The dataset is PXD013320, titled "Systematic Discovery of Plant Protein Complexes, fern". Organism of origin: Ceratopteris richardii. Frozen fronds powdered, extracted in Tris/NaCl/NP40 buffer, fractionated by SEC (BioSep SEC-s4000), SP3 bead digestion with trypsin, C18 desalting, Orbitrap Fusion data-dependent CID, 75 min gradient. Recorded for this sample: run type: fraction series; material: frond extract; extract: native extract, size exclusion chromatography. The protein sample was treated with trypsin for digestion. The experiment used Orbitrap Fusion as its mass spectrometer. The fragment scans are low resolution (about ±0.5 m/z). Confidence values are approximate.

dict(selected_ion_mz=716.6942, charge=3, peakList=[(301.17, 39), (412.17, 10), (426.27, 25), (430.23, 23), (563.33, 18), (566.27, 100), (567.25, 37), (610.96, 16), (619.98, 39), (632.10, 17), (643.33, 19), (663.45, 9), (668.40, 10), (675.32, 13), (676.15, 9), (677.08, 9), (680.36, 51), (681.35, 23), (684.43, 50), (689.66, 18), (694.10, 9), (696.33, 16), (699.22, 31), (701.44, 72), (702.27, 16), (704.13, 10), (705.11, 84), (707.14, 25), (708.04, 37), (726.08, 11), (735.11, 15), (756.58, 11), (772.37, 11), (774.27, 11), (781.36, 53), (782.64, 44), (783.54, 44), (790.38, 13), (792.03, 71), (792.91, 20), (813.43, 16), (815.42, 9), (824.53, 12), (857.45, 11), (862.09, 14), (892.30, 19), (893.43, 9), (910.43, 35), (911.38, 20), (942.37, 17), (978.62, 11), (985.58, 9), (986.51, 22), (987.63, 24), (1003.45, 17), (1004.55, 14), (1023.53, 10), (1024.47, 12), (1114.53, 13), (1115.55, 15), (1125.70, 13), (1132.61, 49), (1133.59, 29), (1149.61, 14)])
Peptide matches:
* KPTVPSTIGDELETNPFM[Oxidation]R | 0.99
Mods: oxidation on M18 | Formula: C93H150N24O32S | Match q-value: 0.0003 | Protein: hydroxyacylglutathione hydrolase (KP509_19G014400, A0A8T2SK76) | Protein's organism: Ceratopteris richardii
Peaks accounted for: y4 = 566.27 | y5 = 680.36 | y6 = 781.36 | y7 = 910.43 | y8 = 1023.53 | y14++ = 813.43 | y15++ = 862.09 | b4 = 426.27 | b8 = 824.53 | b11 = 1125.70 | b11++ = 563.33 | b12++ = 619.98 | b13++ = 684.43 | b14++ = 735.11 | b15++ = 792.03 | b18++ = 987.63 | b12-H2O++ = 610.96 | b13-H2O++ = 675.32 | b18-H2O++ or b10-H2O = 978.62 | y4 13C = 567.25 | y5 13C = 681.35